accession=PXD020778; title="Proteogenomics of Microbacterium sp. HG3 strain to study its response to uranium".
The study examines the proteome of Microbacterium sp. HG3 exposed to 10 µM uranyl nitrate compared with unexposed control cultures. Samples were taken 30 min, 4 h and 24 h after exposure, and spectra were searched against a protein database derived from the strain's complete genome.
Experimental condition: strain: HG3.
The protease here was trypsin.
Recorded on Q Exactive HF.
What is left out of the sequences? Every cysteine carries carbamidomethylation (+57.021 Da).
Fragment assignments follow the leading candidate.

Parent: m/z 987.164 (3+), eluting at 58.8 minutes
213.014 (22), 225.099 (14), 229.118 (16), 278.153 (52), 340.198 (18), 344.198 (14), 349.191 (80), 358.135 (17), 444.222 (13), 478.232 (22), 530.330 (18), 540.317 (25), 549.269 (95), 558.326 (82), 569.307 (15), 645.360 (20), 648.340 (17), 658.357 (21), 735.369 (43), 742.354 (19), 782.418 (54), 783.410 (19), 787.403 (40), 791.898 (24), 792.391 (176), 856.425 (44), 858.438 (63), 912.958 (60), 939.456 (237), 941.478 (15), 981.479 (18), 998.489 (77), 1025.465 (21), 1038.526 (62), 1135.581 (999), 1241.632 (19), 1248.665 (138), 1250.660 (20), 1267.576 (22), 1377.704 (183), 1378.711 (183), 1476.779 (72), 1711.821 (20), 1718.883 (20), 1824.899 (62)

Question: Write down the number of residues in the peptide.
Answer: 29 residues in total.

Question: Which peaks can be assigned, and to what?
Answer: 278.153 (y2) | 349.191 (y3) | 478.232 (y4) | 549.269 (y5) | 648.340 (y6) | 735.369 (y7) | 792.391 (y8) | 939.456 (y9) | 1038.526 (y10) | 1135.581 (y11) | 1248.665 (y12) | 1377.704 (y13) | 1476.779 (y14) | 1718.883 (y17) | 558.326 (b6) | 645.360 (b7) | 782.418 (b8) | 998.489 (b10) | 742.354 (b15++) | 791.898 (b16++) | 1711.821 (b17) | 856.425 (b17++) | 1824.899 (b18) | 912.958 (b18++) | 340.198 (b4-H2O) | 540.317 (b6-H2O) | 530.330 (a6) | 981.479 (prec-NH3+++) | 225.099 (internal SH) | 229.118 (internal VE) | 344.198 (internal PVF) | 358.135 (internal DGNA) | 1378.711 (y13 13C)

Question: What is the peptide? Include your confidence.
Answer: KAGTTVSHTDKDGNAVELPVFGSVAEAMK, very high

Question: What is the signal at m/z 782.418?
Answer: m/z 782.418 corresponds to b8, i.e. the first 8 residues (KAGTTVSH), charge 1+.

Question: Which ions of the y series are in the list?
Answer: y2, y3, y4, y5, y6, y7, y8, y9, y10, y11, y12, y13, y14 and y17.

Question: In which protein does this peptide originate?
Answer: Succinate--CoA ligase [ADP-forming] subunit alpha (sucD, A0AAJ5VD31, Microbacterium maritypicum), residues 43 to 71.